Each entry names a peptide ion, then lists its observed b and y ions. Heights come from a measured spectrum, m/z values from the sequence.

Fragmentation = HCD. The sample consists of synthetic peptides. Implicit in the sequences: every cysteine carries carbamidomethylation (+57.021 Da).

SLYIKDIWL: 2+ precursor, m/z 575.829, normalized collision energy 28
132.102	76	y1
201.123	93	b2
318.181	37	y2
364.187	48	b3
475.771	6	y7²⁺
477.271	12	b4
510.282	7	b8²⁺
532.313	1	y8²⁺
546.292	1	y4
605.366	15	b5
674.387	56	y5
720.393	38	b6
787.471	51	y6
833.477	95	b7
950.535	100	y7
1019.556	32	b8

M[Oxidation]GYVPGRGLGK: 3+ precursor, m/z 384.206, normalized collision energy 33
147.113	7	y1
204.134	7	y2
205.064	5	b2
294.185	2	y6²⁺
342.711	100	y7²⁺
368.127	5	b3
374.240	2	y4
392.245	7	y8²⁺
502.288	1	y10²⁺
530.341	1	y5
587.362	11	y6
684.415	57	y7
783.484	4	y8

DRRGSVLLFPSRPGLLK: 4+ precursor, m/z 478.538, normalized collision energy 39
147.113	75	y1
214.622	8	b3²⁺
243.133	3	b4²⁺
260.197	16	y2
286.649	9	b5²⁺
336.183	26	b6²⁺
392.725	84	b7²⁺
434.274	15	y8²⁺
449.267	100	b8²⁺
462.265	28	b12³⁺
507.808	5	y9²⁺
513.623	88	b14³⁺
522.801	56	b9²⁺
527.355	11	y5
551.318	72	b15³⁺
571.327	3	b10²⁺
589.013	21	b16³⁺
614.844	8	b11²⁺
671.358	5	b6
769.931	10	b14²⁺
784.442	8	b7
826.473	8	b15²⁺
867.541	31	y8
897.526	5	b8
1014.609	3	y9

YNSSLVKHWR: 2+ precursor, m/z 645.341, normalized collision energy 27
175.119	30	y1
278.114	60	b2
361.198	44	y2
365.146	17	b3
419.756	6	y6²⁺
452.178	9	b4
463.272	26	y7²⁺
498.257	91	y3
506.788	87	y8²⁺
563.809	77	y9²⁺
565.262	13	b5
626.352	100	y4
664.330	14	b6
725.421	88	y5
792.425	7	b7
838.505	41	y6
925.537	39	y7
929.484	3	b8
1012.569	88	y8
1115.563	11	b9
1126.612	10	y9

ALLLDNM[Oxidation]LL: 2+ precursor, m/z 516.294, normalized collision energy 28
132.102	64	y1
185.128	100	b2
245.186	31	y2
298.213	53	b3
392.221	13	y3
411.297	5	b4
506.264	10	y4
526.324	6	b5
640.366	37	b6
734.375	13	y6
787.402	82	b7
847.459	19	y7
900.486	7	b8

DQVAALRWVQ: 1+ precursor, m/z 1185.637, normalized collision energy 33
147.076	4	y1
244.093	21	b2
246.145	3	y2
343.161	21	b3
414.198	23	b4
432.224	4	y3
485.235	29	b5
588.325	7	y4
598.320	14	b6
701.409	5	y5
754.421	32	b7
772.446	5	y6
843.484	4	y7
940.500	9	b8
942.552	7	y8
1039.568	21	b9
1070.611	100	y9

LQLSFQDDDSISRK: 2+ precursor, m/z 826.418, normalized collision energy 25
147.113	2	y1
242.150	100	b2
303.214	2	y2
355.234	25	b3
390.246	12	y3
442.266	10	b4
503.330	3	y4
589.334	4	b5
590.362	24	y5
605.789	5	y10²⁺
649.305	18	y11²⁺
705.389	18	y6
705.847	79	y12²⁺
717.393	4	b6
753.365	3	b13²⁺
769.876	20	y13²⁺
820.416	22	y7
832.420	7	b7
935.443	26	y8
947.447	7	b8
1062.474	6	b9
1063.501	30	y9
1149.506	1	b10
1210.570	26	y10
1262.590	1	b11
1297.602	46	y11
1410.686	41	y12

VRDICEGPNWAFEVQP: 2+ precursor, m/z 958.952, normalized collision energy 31
116.071	37	y1
244.129	42	y2
343.198	13	y3
484.288	19	b4
614.282	77	b10²⁺
644.318	32	b5
649.801	100	b11²⁺
723.335	48	b12²⁺
773.361	74	b6
787.856	68	b13²⁺
830.383	46	b7
927.435	41	b8
1041.478	68	b9
1227.557	53	b10
1298.595	97	b11
1445.663	47	b12
1574.706	38	b13
1673.774	17	b14